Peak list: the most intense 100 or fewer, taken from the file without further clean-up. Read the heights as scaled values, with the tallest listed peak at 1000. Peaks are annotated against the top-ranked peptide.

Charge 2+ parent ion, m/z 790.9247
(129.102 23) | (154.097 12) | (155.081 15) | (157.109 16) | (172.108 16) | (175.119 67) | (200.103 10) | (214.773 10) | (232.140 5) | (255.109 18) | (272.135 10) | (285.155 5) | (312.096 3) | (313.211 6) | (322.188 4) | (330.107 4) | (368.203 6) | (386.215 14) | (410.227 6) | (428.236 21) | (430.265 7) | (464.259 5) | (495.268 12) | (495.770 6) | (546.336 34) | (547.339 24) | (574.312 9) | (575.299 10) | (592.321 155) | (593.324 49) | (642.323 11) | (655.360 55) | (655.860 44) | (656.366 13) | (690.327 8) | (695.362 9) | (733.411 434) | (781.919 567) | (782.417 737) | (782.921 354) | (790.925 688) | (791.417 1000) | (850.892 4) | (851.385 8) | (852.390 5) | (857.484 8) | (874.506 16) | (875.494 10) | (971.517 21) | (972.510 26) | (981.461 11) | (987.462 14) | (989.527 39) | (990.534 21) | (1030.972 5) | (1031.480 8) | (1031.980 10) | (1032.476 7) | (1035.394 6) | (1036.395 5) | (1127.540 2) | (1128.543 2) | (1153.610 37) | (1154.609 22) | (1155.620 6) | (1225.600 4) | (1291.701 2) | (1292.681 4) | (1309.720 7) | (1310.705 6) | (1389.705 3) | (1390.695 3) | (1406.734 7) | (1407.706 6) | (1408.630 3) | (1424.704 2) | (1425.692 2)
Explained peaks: 175.12 is y(1), 322.19 is y(2), 464.26 is y(4), 592.32 is y(5), 1153.61 is y(10), 1309.72 is y(11), 655.36 is y(11)^2+, 733.41 is y(12)^2+, 272.14 is b(2), 428.24 is b(3), 874.51 is b(7), 989.53 is b(8), 495.27 is b(8)^2+, 1406.73 is b(12), 157.11 is y(1)-H2O, 575.30 is y(5)-NH3, 690.33 is y(6)-NH3, 1291.70 is y(11)-H2O, 1292.68 is y(11)-NH3, 255.11 is b(2)-NH3, 410.23 is b(3)-H2O, 971.52 is b(8)-H2O, 972.51 is b(8)-NH3, 1389.71 is b(12)-NH3, 781.92 is precursor-H2O^2+, 782.42 is precursor-NH3^2+, 790.93 is precursor^2+, 172.11 is internal-QA-CO, 200.10 is internal-QA, 313.21 is internal-RR, 495.77 is b(8)^2+ M+1, 593.32 is y(5) M+1, 655.86 is y(11)^2+ M+1, 656.37 is y(11)^2+ M+2, 782.92 is precursor-NH3^2+ M+1, 990.53 is b(8) M+1, 1154.61 is y(10) M+1, 1155.62 is y(10) M+2
Potential peptides:
#1 DRRPVHLDQAAFR (confidence 0.99)
Modified residues: none
Chemical formula: C68H109N25O19
Share of listed intensity explained: 73%
Cleavages seen: 8 of 12
Protein match: 5'-3' exoribonuclease 2 (Xrn2, Q9DBR1)
Location: 804-816
Taxon: Mus musculus
Measured neutral mass: 1579.835 Da
Residues whose order the peaks leave open: P4-L7

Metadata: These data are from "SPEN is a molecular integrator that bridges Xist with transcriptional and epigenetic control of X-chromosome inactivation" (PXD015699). The sample comes from Mus musculus. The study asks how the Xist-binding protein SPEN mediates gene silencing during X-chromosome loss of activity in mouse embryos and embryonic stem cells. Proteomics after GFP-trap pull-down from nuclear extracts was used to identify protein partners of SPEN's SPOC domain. Conditions of this sample: material: nuclear extract; extract: GFP-trap immunoprecipitate. The digesting enzyme was trypsin. Recorded with HCD fragmentation (instrument: Q Exactive HF-X).